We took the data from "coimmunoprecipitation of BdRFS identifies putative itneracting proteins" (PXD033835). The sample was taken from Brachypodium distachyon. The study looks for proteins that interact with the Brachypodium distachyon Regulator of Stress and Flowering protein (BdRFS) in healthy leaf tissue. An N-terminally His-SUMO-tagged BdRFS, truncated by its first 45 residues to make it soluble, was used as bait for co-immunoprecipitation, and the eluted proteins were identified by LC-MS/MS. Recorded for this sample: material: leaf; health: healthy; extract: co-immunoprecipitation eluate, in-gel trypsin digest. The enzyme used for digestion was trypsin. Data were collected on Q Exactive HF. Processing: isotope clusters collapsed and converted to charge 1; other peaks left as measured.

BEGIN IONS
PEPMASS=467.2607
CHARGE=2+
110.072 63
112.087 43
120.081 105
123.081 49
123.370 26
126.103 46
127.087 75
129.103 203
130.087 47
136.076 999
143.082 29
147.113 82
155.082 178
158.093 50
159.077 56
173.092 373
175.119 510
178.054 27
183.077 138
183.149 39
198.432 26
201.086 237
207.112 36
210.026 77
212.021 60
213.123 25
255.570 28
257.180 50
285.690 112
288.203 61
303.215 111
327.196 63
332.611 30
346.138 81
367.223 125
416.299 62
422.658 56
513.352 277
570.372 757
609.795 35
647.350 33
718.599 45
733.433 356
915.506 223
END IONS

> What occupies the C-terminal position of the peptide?
Arginine, R.

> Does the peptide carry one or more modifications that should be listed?
No modifications to list.

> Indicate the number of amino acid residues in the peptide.
A total of 8 residues.

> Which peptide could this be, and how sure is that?
1. EAYGPIKR | secure, 99%

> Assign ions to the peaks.
Imm-Y: 136.076
y5: 570.372
y1: 175.119
a2: 173.092
y6: 733.433
y4: 513.352
b2: 201.086
GP internal: 155.082
b2-H2O: 183.077
y6++: 367.223
y5++: 285.690
y2: 303.215
b3-H2O: 346.138
GP-CO internal: 127.087
y3: 416.299
y1-NH3: 158.093
y4++: 257.180
Imm-R-NH3: 112.087